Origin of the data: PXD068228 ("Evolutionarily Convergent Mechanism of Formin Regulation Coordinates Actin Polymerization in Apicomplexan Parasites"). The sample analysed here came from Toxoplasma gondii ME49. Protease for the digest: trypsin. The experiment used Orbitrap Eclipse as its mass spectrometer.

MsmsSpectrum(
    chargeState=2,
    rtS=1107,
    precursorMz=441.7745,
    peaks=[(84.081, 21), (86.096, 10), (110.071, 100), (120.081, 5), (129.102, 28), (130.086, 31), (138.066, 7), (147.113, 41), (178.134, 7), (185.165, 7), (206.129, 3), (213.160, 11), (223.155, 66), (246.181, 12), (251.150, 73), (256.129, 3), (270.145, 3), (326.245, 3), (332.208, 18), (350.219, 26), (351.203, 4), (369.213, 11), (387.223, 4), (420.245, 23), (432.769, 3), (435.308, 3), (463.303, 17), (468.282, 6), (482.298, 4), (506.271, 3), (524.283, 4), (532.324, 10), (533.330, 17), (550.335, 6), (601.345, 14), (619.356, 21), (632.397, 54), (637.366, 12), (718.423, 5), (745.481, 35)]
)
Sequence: HLVISSVK
Confidence: confident, 99%
Modifications: none | Formula: C40H71N11O11 | Share of listed intensity explained: 89% | Backbone bonds with an ion: 7 of 7 | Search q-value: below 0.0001 | Protein match: 40S ribosomal protein S7 (RPS7, A0A125YZ19) | Taxon: Toxoplasma gondii | Precursor neutral mass: 881.534 Da | Stretches of unproven order: none
Peaks accounted for: 147.113 is y1 +K | 246.181 is y2 +V | 420.245 is y4 +SS | 533.330 is y5 +I | 632.397 is y6 +V | 745.481 is y7 +L | 251.150 is b2 +HL | 350.219 is b3 +V | 463.303 is b4 +I | 550.335 is b5 +S | 637.366 is b6 +S | 129.102 is y1-H2O | 130.086 is y1-NH3 | 332.208 is b3-H2O | 532.324 is b5-H2O | 619.356 is b6-H2O | 718.423 is b7-H2O | 223.155 is a2 | 435.308 is a4 | 432.769 is precursor-H2O^2+ | 185.165 is internal LV-CO | 213.160 is internal LV | 326.245 is internal LVI | 387.223 is internal VISS | 84.081 is immonium K-NH3 | 86.096 is immonium L/I | 110.071 is immonium H